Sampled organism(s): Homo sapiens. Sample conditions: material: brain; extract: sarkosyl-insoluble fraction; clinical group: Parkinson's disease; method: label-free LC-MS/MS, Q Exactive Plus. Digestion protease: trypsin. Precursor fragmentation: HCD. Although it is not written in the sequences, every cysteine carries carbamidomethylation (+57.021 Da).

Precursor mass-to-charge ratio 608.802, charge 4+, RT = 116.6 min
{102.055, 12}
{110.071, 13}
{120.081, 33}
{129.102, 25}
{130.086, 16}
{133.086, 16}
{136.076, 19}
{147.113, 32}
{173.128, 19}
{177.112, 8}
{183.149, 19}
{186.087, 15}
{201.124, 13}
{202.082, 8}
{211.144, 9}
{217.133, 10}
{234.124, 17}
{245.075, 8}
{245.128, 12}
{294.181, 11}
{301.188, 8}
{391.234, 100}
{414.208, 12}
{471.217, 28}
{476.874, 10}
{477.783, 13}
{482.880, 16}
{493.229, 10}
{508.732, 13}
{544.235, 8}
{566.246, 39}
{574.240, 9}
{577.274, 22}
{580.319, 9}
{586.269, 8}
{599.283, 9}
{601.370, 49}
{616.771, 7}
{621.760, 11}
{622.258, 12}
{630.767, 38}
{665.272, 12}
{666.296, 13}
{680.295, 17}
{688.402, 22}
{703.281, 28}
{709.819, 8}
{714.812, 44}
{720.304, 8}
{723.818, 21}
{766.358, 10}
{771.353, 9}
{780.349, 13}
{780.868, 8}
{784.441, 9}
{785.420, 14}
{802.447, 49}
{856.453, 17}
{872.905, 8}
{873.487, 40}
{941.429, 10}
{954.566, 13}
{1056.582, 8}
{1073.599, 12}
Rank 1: REQCEKGQDEVSLANSPLPFK
Match confidence: 99%
Other contenders: none
Modifications: only the fixed ones | Elemental formula: C103H166N30O36S | Theoretical neutral mass: 2431.1802 Da | Explained intensity: 74% | Cleavages seen: 15 of 20 | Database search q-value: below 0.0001 | From protein: Ankyrin repeat and sterile alpha motif domain-containing protein 1B (ANKS1B, Q7Z6G8) | Residues: 629-649 | Taxon: Homo sapiens | Neutral mass: 2431.179 Da | Residues whose order the peaks leave open: R1-Q3, K6-Q8, P17-L18
Assignments: 391.234 is y3, 601.370 is y5, 802.447 is y7, 714.812 is b12-H2O²⁺, 873.487 is y8, 566.246 is b9²⁺, 630.767 is b10²⁺, 120.081 is imm F, 147.113 is y1, 703.281 is b5, 129.102 is y1-H2O, 688.402 is y6, 723.818 is b12²⁺, 173.128 is int SL-CO, 183.149 is int PL-CO, 856.453 is y8-NH3, 680.295 is b11²⁺, 482.880 is b12³⁺, 130.086 is y1-NH3, 186.087 is int GQ, 785.420 is y7-NH3, 201.124 is int SL, 508.732 is b8²⁺, 245.128 is int PF, 622.258 is b10-NH3²⁺, 102.055 is imm E, 414.208 is b3, 1073.599 is y10, 294.181 is y2, 621.760 is b10-H2O²⁺, 217.133 is int PF-CO, 574.240 is b4, 771.353 is b13-H2O²⁺, 784.441 is y7-H2O, 211.144 is int PL, 872.905 is b15²⁺, 202.082 is int NS, 301.188 is y5²⁺, 245.075 is int DE